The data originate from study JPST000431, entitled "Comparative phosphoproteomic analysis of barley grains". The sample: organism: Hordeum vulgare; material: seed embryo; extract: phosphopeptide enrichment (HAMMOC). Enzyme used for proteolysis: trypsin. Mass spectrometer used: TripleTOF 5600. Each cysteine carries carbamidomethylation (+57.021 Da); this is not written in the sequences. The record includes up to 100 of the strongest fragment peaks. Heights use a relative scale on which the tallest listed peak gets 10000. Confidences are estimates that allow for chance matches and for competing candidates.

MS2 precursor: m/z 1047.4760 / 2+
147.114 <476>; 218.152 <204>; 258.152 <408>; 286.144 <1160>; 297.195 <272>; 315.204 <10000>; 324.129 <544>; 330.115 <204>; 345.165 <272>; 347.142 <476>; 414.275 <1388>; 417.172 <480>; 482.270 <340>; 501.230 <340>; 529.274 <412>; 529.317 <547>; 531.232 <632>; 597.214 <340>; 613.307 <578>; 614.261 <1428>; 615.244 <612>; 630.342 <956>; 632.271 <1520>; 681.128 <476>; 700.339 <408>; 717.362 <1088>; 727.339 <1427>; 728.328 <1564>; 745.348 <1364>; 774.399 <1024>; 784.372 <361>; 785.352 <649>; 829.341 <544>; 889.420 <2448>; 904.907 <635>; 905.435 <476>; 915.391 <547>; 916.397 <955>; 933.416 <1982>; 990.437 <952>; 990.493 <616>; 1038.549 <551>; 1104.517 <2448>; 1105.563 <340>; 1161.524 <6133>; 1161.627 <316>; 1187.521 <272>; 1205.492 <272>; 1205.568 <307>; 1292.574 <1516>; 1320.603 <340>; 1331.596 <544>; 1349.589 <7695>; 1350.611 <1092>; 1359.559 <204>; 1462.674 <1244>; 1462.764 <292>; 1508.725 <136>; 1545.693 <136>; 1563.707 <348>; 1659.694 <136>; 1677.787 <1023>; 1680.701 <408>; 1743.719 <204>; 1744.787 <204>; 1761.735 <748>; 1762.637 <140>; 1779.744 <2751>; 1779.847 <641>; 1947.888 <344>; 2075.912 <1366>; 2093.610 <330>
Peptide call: unassigned